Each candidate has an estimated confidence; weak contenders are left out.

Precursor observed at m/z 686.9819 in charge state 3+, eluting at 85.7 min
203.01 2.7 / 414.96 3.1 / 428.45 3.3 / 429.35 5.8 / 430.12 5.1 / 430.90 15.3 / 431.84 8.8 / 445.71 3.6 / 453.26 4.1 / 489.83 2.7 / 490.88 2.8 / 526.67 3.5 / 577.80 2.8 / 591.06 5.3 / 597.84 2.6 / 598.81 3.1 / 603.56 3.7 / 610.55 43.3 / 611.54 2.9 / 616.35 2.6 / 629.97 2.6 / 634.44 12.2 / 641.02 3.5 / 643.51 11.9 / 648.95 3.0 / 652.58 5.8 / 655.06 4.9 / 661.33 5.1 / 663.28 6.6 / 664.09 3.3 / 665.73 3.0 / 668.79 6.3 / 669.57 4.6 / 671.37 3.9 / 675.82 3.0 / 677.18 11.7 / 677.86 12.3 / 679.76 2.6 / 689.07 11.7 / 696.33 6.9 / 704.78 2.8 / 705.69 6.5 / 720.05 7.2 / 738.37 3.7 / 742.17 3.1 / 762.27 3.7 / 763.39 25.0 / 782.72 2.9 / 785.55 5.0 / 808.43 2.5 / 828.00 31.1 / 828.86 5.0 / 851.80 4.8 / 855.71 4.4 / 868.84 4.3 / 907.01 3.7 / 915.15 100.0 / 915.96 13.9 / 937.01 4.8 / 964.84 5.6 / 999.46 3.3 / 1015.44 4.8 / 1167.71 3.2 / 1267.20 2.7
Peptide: MVC(pam)EMDNPYILC(pam)TEKK (firm)
Chemical formula: C87H143N21O28S4
Monoisotopic mass: 2057.9294 Da
Precursor mass error: -2.7 ppm
Source protein: Chaperonin GroEL (groL, A0ABQ0E6C8)
Protein positions: 211-226
Species: Desulfovibrio falkowii
Precursor neutral mass: 2057.924 Da
Residues whose order the peaks leave open: M5-Y9, L11-K16
Interpreted peaks: 577.80 b9²⁺ | 610.55 y14³⁺ | 634.44 b10²⁺ | 643.51 y15³⁺ | 661.33 y5-H2O | 689.07 y11-H2O²⁺ | 762.27 b6-H2O | 763.39 y12²⁺ | 828.00 y13²⁺ | 915.15 y14²⁺

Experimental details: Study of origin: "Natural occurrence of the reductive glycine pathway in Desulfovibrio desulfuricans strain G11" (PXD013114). Taxon: Desulfovibrio falkowii. Cell pellets sonicated; 10 µg protein on C18 Empore stage-tip, DTT reduction, alkylation, on-tip trypsin digestion; nanoLC (Magic C18AQ) with LTQ-Orbitrap XL, label-free. The protein sample was treated with trypsin for digestion. Peptides were fragmented with CID. Expect fragment mass errors of up to 0.5 m/z.